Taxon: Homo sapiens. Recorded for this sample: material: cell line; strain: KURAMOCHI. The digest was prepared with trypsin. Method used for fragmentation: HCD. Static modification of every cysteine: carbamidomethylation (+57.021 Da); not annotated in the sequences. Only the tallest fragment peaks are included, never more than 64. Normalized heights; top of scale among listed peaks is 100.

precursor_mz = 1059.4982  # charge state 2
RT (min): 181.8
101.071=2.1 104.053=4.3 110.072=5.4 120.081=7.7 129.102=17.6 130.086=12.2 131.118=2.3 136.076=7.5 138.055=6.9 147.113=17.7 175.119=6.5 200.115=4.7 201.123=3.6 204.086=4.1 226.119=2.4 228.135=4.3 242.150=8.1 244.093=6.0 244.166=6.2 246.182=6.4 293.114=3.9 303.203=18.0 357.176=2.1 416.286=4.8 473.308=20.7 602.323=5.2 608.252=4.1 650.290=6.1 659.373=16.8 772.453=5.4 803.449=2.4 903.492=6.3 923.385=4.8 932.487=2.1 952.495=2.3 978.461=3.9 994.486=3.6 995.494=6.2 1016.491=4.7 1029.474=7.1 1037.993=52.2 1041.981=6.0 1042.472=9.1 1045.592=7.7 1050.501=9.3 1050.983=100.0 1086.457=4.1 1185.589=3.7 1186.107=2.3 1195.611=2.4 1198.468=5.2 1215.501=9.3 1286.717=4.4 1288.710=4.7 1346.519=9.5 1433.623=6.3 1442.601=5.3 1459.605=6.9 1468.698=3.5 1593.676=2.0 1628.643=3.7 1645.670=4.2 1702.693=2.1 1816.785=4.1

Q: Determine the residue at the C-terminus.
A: Residue: lysine (K).

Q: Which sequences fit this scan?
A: {"(+43.01)-RTGYESGEYEMLGEGLGVK": "very high, 99%"}

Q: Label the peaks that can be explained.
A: {"104.053": "immonium M", "129.102": "y1-H2O", "130.086": "y1-NH3", "136.076": "immonium Y", "147.113": "y1", "200.115": "b1", "228.135": "internal-GLG", "244.093": "internal-GEG", "246.182": "y2", "293.114": "internal-YE", "303.203": "y3", "357.176": "internal-LGEG", "416.286": "y4", "473.308": "y5", "608.252": "b10^2+", "650.290": "b5", "659.373": "y7", "772.453": "y8", "903.492": "y9", "923.385": "b8", "1050.501": "precursor-H2O^2+", "1050.983": "precursor-NH3^2+", "1086.457": "b9", "1195.611": "y11", "1198.468": "b10-NH3", "1215.501": "b10", "1346.519": "b11", "1442.601": "b12-NH3", "1459.605": "b12", "1468.698": "y14", "1628.643": "b14-NH3", "1645.670": "b14", "1702.693": "b15"}

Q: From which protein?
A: Dynactin subunit 2 (DCTN2, Q13561), residues 78 to 96.

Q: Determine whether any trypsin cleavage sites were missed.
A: Missed cleavages: 1; C-terminal to R1.